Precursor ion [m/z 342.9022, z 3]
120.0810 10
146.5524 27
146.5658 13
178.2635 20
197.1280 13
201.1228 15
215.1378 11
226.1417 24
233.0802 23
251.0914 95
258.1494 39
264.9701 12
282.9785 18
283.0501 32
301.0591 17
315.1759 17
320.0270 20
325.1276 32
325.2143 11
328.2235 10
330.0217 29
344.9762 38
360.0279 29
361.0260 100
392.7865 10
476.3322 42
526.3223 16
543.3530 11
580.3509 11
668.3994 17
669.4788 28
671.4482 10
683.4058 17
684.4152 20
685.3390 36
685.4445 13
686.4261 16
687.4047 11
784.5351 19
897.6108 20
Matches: {"EIVAIKILK": "highly likely, 85%", "ELVAIKIIK": "less likely, 5%"}
Leucine and isoleucine cannot be told apart here.
Modifications: none
Precursor mass error: -0.1 ppm
Share of listed intensity explained: 13%
Bond coverage: 6 of 8
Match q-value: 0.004
Neutral mass: 1025.685 Da
Identified fragments for the first candidate:
* 392.7865 = y7++
* 669.4788 = z6
* 526.3223 = b5
* 543.3530 = c5
* 671.4482 = c6 +K
* 784.5351 = c7 +I
* 897.6108 = c8 +L
* 215.1378 = a2

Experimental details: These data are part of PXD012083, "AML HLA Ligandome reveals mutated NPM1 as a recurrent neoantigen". Sample: Homo sapiens. Sample conditions: clinical group: acute myeloid leukemia; extract: HLA-bound peptides (immunoprecipitation). Enzyme field: none; sample not digested. How were the ions fragmented? By EThcD.